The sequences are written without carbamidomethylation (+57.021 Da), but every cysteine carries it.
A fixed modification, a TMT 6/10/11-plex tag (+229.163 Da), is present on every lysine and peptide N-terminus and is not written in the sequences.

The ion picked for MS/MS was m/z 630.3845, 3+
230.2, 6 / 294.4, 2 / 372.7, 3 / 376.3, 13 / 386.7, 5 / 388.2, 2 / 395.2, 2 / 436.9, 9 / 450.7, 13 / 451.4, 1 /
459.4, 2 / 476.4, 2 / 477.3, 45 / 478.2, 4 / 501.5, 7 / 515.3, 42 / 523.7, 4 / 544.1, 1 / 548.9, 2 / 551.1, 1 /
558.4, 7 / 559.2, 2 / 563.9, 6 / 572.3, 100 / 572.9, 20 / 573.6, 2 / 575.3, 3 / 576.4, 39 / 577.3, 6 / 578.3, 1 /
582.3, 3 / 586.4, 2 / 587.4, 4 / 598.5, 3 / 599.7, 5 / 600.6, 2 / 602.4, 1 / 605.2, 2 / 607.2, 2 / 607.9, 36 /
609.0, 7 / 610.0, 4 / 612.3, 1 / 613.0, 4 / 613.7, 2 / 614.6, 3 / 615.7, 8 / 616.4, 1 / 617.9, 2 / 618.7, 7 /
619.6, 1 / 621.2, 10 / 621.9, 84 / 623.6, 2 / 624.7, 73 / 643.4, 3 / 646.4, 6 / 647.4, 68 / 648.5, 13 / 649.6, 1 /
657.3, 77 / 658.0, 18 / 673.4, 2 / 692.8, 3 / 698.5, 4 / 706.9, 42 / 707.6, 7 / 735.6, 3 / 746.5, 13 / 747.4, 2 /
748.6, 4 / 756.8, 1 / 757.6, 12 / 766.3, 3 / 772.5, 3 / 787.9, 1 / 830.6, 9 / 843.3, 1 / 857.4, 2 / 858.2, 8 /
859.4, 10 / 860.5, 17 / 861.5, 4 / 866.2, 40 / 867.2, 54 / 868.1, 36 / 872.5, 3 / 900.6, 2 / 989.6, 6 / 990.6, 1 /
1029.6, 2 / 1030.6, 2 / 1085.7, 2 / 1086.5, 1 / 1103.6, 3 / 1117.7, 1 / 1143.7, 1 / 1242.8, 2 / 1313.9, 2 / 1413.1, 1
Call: KGQQENVAVTK, probability 99%
Modifications: only the fixed ones
Monoisotopic mass: 1888.1350 Da
Mass error: -1.8 ppm
Matched intensity: 62%
Cleavages seen: 9 of 10
Protein match: Solute carrier organic anion transporter family member 1A1 (Slco1a1, P46720)
Taxon: Rattus norvegicus
Neutral mass: 1888.132 Da
Order not fixed by the main ion series: G2-Q3
Peak labels: 376.3 y1+, 386.7 b3++, 450.7 b4++, 477.3 y2+, 478.2 y2+ isotope, 515.3 b5++, 558.4 y3-H2O+, 559.2 y3-H2O+ isotope, 572.3 b6++, 576.4 y3+, 577.3 y3+ isotope, 587.4 b1+, 621.9 b7++, 624.7 precursor-H2O+++, 647.4 y4+, 648.5 y4+ isotope, 657.3 b8++, 706.9 b9++, 746.5 y5+, 747.4 y5+ isotope, 757.6 b10++, 772.5 b3+, 860.5 y6+, 861.5 y6+ isotope, 989.6 y7+, 990.6 y7+ isotope, 1029.6 b5+, 1030.6 b5+ isotope, 1143.7 b6+

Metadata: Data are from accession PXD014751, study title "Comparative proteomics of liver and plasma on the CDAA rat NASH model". The analysed material came from Rattus norvegicus. The sample: strain: Han Wistar (RjHan:WI); time: 12 weeks on diet; diet: CDAA and CSAA animals mixed in one TMT plex. The enzyme used for digestion was trypsin. Acquired on Orbitrap Fusion Lumos with CID. Fragment m/z values are accurate only to about 0.5.